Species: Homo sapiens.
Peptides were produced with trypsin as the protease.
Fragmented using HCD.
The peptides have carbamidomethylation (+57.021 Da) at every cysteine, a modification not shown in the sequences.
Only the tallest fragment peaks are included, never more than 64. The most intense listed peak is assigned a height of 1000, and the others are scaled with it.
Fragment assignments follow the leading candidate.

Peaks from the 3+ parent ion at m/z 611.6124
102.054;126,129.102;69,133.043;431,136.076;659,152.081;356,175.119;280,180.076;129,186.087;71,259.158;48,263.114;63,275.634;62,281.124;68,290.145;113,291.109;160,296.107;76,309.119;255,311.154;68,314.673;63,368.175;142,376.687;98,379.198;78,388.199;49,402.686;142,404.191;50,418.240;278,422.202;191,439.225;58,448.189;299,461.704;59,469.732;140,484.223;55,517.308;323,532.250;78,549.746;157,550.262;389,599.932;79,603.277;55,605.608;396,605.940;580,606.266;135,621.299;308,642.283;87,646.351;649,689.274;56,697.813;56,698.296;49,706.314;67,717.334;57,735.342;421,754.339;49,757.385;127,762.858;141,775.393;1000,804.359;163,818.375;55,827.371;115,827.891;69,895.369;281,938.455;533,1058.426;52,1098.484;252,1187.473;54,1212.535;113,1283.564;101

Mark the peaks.
175.119 y(1)+, 290.145 y(2)+, 418.240 y(3)+, 517.308 y(4)+, 259.158 y(4)++, 646.351 y(5)+, 775.393 y(6)+, 388.199 y(6)++, 938.455 y(7)+, 469.732 y(7)++, 1098.484 y(8)+, 549.746 y(8)++, 1212.535 y(9)+, 1283.564 y(10)+, 642.283 y(10)++, 706.314 y(11)++, 762.858 y(12)++, 827.371 y(13)++, 180.076 b(1)+, 309.119 b(2)+, 422.202 b(3)+, 550.262 b(4)+, 275.634 b(4)++, 621.299 b(5)+, 311.154 b(5)++, 735.342 b(6)+, 368.175 b(6)++, 895.369 b(7)+, 448.189 b(7)++, 1058.426 b(8)+, 1187.473 b(9)+, 314.673 y(5)-H2O++, 757.385 y(6)-H2O+, 379.198 y(6)-H2O++, 754.339 y(12)-NH3++, 818.375 y(13)-H2O++, 291.109 b(2)-H2O+, 404.191 b(3)-H2O+, 532.250 b(4)-H2O+, 717.334 b(6)-H2O+, 152.081 a(1)+, 281.124 a(2)+, 605.608 p-H2O+++, 605.940 p-NH3+++, 186.087 int(AN), 102.054 imm(E), 133.043 imm(C(cam)), 136.076 imm(Y)

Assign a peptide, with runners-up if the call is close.
  [+42.0106]-HELQANCYEEVKDR, 0.99

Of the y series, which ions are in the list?
y1, y2, y3, y4, y5, y6, y7, y8, y9, y10, y11, y12 and y13.